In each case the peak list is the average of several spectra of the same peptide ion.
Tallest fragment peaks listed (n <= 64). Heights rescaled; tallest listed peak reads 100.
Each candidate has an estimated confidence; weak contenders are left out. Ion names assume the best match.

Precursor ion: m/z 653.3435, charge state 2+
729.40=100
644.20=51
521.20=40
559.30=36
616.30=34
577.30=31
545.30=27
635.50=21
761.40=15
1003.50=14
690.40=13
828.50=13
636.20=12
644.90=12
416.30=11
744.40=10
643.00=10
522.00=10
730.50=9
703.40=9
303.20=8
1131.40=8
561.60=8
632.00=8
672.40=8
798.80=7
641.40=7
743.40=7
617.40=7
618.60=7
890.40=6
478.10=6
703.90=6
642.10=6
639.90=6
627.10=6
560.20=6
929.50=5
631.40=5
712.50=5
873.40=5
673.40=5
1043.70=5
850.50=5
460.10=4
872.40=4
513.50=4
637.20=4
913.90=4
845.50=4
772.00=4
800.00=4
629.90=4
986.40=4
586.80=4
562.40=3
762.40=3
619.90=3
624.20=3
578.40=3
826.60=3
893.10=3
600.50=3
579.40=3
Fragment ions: 303.20 y2; 416.30 y3; 460.10 b4-H2O; 478.10 b4; 545.30 y4; 559.30 b5-H2O; 577.30 b5; 578.40 b5 iso1; 616.30 y5; 617.40 y5 iso1; 644.20 parent-H2O^2+; 672.40 b6-H2O; 690.40 b6; 712.50 y6-NH3; 729.40 y6; 730.50 y6 iso1; 743.40 b7-H2O; 744.40 b7-NH3; 761.40 b7; 762.40 b7 iso1; 828.50 y7; 872.40 b8-H2O; 873.40 b8-NH3; 890.40 b8; 929.50 y8; 986.40 b9-NH3; 1003.50 b9; 1043.70 y9
Peptide: DFNTVLAELQR
Estimated confidence: near certain, 99%
Molecular formula: C57H92N16O19; Monoisotopic mass: 1304.6725 Da; Intensity explained: 63%; Backbone bonds with an ion: 8 of 10; Protein match: Syntaxin pep12 (pep12, O94651); Taxon: Schizosaccharomyces pombe; Residues whose order the peaks leave open: D1-F2, Q10-R11

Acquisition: Biological source: Schizosaccharomyces pombe. Precursors were fragmented using CID. Fragment m/z values are accurate only to about 0.5.